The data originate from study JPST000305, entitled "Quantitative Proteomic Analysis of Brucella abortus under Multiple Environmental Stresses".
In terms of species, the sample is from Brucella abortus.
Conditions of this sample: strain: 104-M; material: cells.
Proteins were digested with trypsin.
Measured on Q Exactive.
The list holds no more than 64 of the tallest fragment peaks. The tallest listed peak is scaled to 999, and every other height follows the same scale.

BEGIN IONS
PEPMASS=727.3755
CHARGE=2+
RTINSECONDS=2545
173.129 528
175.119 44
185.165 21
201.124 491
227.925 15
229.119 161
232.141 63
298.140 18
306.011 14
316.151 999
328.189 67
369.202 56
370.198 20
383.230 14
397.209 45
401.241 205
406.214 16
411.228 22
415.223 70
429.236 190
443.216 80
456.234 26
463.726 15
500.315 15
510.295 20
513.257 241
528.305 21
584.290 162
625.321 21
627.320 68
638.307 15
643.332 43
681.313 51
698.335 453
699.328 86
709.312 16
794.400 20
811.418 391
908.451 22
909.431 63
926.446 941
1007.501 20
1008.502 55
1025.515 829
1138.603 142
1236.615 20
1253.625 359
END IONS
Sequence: SIDIVDINAGSHGR (prob. 99%)
Bonds covered: 12 of 13
Organism: Brucella abortus
Assignments:
- y1, 175.119
- y2, 232.141
- y3, 369.202
- y4, 456.234
- y5, 513.257
- y6, 584.290
- y7, 698.335
- y8, 811.418
- y8^2+, 406.214
- y9, 926.446
- y9^2+, 463.726
- y10, 1025.515
- y11, 1138.603
- y12, 1253.625
- y12^2+, 627.320
- b2, 201.124
- b3, 316.151
- b4, 429.236
- b5, 528.305
- b6, 643.332
- y7-NH3, 681.313
- y8-NH3, 794.400
- y8-H2O^2+, 397.209
- y10-H2O, 1007.501
- b3-H2O, 298.140
- b4-H2O, 411.228
- b5-H2O, 510.295
- b6-H2O, 625.321
- a2, 173.129
- a4, 401.241
- int. ID, 229.119
- int. DIV, 328.189
- int. DIVD, 443.216